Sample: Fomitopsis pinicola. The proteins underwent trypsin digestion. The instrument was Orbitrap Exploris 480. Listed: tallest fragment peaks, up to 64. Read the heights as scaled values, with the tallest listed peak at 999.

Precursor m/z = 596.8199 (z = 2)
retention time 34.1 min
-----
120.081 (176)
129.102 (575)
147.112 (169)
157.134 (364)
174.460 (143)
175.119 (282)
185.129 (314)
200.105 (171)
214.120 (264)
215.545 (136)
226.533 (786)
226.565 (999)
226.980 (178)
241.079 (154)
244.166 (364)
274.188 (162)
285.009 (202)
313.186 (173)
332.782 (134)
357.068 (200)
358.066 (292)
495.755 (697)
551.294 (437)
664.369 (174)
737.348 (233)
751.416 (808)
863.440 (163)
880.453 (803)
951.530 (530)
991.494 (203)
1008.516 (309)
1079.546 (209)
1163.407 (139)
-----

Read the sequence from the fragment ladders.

The precursor, m/z 596.8199 with charge state 2+, has neutral mass 1191.625 Da.

y ions: C-terminus first, starting mass water plus a proton (19.018):
y1 175.119: +156.101 = R
y2 274.188: +99.069 = V
y4 551.294: +277.106 = a gap that could be N + Y
y5 664.369: +113.075 = L/I
y6 751.416: +87.047 = S
y7 880.453: +129.037 = E
y8 1008.516: +128.063 = Q
y9 1079.546: +71.030 = A
MH+ - last y ion: 113.09 = L/I

b-ion ladder, read starting at the N-terminus, from a single proton (1.007):
b2 185.129: +184.122 = a gap that could be A + L/I
b3 313.186: +128.057 = Q

Together the steps give LAQESL{277.106}VR, with each open stretch written as its mass. Read L as L or I.

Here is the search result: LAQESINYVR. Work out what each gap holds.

Gap 277.106 -> NY (277.106)
The whole peptide comes to 1191.625 Da, against 1191.625 measured.

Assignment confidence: almost certain, 99%
Annotation: 751.416 -> y6, 880.453 -> y7, 495.755 -> y8-18(2+), 551.294 -> y4, 157.134 -> a2, 185.129 -> b2, 1008.516 -> y8, 175.119 -> y1, 1079.546 -> y9, 991.494 -> y8-17, 664.369 -> y5, 313.186 -> b3, 200.105 -> int. AQ, 863.440 -> y7-17, 274.188 -> y2